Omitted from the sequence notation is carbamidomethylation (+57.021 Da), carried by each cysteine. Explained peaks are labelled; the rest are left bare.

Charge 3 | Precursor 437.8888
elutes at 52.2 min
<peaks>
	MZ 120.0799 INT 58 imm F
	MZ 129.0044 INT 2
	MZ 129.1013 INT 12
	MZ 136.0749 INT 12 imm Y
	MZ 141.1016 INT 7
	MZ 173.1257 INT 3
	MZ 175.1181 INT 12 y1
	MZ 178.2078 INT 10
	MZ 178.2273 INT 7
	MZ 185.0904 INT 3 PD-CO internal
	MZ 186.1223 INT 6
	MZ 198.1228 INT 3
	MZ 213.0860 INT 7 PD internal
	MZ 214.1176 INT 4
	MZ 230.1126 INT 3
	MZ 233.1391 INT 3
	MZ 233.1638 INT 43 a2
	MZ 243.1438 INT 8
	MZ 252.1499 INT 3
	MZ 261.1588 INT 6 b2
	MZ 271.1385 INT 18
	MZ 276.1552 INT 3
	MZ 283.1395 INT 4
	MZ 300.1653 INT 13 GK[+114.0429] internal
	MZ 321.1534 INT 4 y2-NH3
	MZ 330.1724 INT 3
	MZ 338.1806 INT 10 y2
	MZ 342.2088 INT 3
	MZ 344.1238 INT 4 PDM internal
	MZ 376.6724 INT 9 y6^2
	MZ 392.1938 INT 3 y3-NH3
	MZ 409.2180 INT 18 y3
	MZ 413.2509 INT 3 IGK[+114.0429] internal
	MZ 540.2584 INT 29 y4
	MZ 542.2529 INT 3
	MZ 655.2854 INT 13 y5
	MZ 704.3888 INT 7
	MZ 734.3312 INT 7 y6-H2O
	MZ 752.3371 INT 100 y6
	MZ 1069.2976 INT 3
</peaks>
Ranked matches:
1. FIGK[+114.0429]PDMAYR (0.99)
Theoretical neutral mass: 1310.6441 Da | Mass error: +0.3 ppm | Protein: Synaptosomal-associated protein 47 (SNAP47, Q5SQN1) | Organism: Homo sapiens | Observed mass: 1310.645 Da

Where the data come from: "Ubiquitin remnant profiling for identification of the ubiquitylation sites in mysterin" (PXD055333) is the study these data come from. The sample material stems from Homo sapiens. Proteins were cut into peptides with trypsin. MS2 spectra: HCD, acquired on Orbitrap Fusion Lumos.